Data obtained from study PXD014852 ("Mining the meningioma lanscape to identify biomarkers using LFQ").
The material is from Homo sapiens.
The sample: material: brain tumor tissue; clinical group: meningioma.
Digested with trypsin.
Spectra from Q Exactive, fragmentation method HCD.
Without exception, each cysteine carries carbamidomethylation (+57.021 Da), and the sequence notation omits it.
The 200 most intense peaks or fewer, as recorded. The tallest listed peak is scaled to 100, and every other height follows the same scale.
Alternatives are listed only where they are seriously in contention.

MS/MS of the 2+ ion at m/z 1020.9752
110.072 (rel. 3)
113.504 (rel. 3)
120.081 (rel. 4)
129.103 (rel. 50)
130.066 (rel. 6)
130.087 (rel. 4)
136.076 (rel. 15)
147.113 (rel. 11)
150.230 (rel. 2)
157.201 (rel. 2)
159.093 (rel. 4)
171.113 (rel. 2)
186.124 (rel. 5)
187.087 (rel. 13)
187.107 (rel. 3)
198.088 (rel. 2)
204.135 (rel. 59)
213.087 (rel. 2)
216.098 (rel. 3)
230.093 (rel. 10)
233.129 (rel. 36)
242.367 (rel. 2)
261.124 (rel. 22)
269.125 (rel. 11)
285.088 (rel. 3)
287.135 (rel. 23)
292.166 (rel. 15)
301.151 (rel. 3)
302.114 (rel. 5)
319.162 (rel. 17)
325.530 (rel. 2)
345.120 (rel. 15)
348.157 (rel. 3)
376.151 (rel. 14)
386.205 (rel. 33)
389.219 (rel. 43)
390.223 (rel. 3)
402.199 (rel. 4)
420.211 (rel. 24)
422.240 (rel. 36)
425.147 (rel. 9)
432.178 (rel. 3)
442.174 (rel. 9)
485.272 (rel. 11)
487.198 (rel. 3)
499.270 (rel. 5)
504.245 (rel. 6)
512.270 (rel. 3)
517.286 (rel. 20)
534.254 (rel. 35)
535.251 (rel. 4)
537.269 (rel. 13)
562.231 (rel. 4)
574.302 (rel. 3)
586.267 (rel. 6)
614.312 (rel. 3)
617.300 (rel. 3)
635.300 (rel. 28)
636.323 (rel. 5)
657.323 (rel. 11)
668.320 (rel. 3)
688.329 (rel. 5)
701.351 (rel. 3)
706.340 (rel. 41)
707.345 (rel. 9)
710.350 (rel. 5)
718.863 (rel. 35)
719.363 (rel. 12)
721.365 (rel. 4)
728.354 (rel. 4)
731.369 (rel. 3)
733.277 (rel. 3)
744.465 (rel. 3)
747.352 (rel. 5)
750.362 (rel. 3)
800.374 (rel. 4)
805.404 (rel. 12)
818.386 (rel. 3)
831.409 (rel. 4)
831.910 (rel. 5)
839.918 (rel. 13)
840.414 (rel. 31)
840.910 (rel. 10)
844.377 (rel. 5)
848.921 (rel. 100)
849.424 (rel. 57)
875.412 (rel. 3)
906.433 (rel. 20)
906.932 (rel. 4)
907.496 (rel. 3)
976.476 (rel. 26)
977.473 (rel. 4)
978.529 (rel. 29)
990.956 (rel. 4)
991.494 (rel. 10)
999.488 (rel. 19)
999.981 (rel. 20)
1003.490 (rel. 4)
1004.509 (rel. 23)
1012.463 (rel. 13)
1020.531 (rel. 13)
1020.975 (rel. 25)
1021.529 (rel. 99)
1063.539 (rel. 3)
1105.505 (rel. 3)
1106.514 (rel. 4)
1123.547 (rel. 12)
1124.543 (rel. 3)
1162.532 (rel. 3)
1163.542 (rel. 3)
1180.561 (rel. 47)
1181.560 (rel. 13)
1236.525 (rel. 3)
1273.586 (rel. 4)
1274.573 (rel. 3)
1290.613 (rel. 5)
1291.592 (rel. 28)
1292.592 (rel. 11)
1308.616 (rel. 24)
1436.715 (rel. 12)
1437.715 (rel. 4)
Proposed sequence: [+43.0058]-WDPYKQGFGNVATNTDGK (0.90)
Modified residues: carbamylation on the N-terminus
Theoretical neutral mass: 2039.9337 Da
Backbone bonds with an ion: 16 of 17
Protein: Fibrinogen beta chain (FGB, P02675)
Residues: 296-313
Peak annotations: y16^2 (848.92), y2 (204.14), y16^2 iso1 (849.42), y1-H2O (129.10), y12 (1180.56), int(PYK) (389.22), y7 (706.34), int(PY-CO) (233.13), y5 (534.25), y14^2 (718.86), int(NVAT) (386.21), y16-NH3^2 (840.41), y6 (635.30), y13-NH3 (1291.59), y10 (976.48), p^2 (1020.98), y13 (1308.62), y4 (420.21), int(ATN) (287.14), int(PY) (261.12), y17^2 (906.43), y3 (319.16), int(YK) (292.17), b2 (345.12), imm Y (136.08), int(DPY) (376.15), y12 iso1 (1181.56), p-NH3^2 (1012.46), y16-H2O^2 (839.92), y14^2 iso1 (719.36), y8 (805.40), y11 (1123.55), y14 (1436.72), int(ATN-H2O) (269.13), y13-NH3 iso1 (1292.59), y1 (147.11), y16-NH3^2 iso1 (840.91), b1 (230.09), b3 (442.17), y7 iso1 (707.35), int(DPYK) (504.25), y2-H2O (186.12), y14-NH3^2 (710.35), y13-H2O (1290.61), y7-H2O (688.33), int(PYKQGF) (721.37), y11-NH3 (1106.51), imm W (159.09), y17^2 iso1 (906.93), y14 iso1 (1437.72), y1-NH3 (130.09), imm F (120.08), y10 iso1 (977.47), y4-H2O (402.20), int(TN) (216.10), y12-NH3 (1163.54), y2-NH3 (187.11), y11 iso1 (1124.54), int(PYK) iso1 (390.22), int(PYKQG) (574.30), y3-H2O (301.15), int(DP) (213.09), int(VA) (171.11), int(TN-H2O) (198.09)